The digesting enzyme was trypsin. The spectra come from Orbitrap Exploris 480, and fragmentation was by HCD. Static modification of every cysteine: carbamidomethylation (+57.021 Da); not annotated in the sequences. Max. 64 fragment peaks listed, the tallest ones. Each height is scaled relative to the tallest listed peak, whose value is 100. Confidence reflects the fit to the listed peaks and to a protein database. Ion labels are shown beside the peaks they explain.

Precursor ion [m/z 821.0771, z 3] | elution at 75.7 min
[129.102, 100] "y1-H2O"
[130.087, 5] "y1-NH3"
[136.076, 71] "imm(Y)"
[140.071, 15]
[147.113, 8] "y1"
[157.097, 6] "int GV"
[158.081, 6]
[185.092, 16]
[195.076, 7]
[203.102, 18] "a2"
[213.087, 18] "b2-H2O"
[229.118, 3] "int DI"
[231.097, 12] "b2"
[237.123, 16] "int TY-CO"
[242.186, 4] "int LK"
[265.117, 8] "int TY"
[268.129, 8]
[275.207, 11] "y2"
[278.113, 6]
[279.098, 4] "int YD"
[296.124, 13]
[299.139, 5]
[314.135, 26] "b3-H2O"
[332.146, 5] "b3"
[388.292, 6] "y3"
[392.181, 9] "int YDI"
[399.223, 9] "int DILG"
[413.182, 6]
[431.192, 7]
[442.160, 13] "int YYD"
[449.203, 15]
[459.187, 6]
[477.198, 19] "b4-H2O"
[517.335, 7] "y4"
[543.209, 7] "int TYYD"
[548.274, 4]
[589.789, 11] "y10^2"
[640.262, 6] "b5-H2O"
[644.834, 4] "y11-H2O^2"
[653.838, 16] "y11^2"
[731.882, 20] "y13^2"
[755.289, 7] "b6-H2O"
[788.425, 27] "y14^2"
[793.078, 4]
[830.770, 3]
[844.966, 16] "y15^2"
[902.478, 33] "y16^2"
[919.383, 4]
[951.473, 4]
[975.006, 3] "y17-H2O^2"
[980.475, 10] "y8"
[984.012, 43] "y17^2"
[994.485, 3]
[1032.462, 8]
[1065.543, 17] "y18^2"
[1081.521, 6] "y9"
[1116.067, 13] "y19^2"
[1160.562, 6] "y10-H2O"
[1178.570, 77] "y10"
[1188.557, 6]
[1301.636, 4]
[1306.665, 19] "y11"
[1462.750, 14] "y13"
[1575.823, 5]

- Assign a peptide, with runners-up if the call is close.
  ETTYYDILGVKPTCTSDELKK, high

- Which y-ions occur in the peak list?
  y1, y2, y3, y4, y8, y9, y10, y11, y13, y14, y15, y16, y17, y18 and y19.

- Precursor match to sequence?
  The calculated m/z comes out at 821.0771, for an error of 0.0 ppm.

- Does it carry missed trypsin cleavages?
  missed=1; after K20.

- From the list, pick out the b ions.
  b2 and b3.